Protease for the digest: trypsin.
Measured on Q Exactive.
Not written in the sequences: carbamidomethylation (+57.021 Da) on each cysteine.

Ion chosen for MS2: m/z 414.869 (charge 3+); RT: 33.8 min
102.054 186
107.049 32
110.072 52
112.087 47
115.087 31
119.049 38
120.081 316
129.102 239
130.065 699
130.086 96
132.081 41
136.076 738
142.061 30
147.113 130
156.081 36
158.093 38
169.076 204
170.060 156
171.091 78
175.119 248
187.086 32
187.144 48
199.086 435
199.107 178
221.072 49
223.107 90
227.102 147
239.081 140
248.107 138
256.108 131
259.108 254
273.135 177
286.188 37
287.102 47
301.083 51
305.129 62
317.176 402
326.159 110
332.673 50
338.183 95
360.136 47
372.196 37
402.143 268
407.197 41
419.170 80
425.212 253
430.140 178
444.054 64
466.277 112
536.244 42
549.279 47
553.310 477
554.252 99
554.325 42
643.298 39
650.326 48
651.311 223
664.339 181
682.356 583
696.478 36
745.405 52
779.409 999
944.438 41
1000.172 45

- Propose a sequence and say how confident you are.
  #1 NWYPESYRK, probability 99%

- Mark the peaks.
  147.113  y1
466.277  y3
553.310  y4
682.356  y5
779.409  y6
129.102  y1-H2O
130.086  y1-NH3
286.188  y2-NH3
664.339  y5-H2O
332.673  y5-H2O^2+
273.135  a2
536.244  internal ESYR
102.054  immonium E
112.087  immonium R-NH3
136.076  immonium Y

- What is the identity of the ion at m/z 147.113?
  You are looking at y1 at m/z 147.113, which corresponds to the last residue (K), charge 1+.